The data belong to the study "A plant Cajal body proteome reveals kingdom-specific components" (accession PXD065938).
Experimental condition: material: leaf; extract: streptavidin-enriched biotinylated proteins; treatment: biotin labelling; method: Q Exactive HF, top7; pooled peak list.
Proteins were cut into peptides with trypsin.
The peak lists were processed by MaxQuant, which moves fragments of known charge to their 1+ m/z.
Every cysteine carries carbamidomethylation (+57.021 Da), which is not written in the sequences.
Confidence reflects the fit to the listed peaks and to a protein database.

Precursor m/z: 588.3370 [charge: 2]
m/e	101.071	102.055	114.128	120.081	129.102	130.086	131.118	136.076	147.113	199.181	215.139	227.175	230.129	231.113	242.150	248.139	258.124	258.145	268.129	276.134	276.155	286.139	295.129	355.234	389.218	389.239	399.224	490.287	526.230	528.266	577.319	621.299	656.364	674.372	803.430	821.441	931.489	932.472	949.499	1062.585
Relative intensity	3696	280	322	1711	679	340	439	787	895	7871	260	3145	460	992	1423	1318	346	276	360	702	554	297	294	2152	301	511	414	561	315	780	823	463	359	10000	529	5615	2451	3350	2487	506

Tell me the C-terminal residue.
Lysine, written K.

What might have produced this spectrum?
#1 LLQFPSTLEK - 99%

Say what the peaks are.
101.07 Q immonium, 102.06 E immonium, 120.08 F immonium, 129.10 y1-18, 130.09 y1-17, 147.11 y1, 199.18 a2, 215.14 int(TL), 227.18 b2, 242.15 int(LQ), 248.14 int(QF-28), 258.15 y2-18, 268.13 int(PST-18), 276.13 int(QF), 276.16 y2, 286.14 int(PST), 355.23 b3, 389.22 int(LQF), 389.24 y3, 399.22 int(PSTL), 490.29 y4, 528.27 int(PSTLE), 577.32 y5, 656.36 y6-18, 674.37 y6, 803.43 y7-18, 821.44 y7, 931.49 y8-18, 932.47 y8-17, 949.50 y8, 1062.59 y9

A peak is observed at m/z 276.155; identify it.
The m/z 276.155 peak is y2, meaning the last 2 residues (EK), charge 1+.

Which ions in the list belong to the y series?
y1, y2, y3, y4, y5, y6, y7, y8 and y9.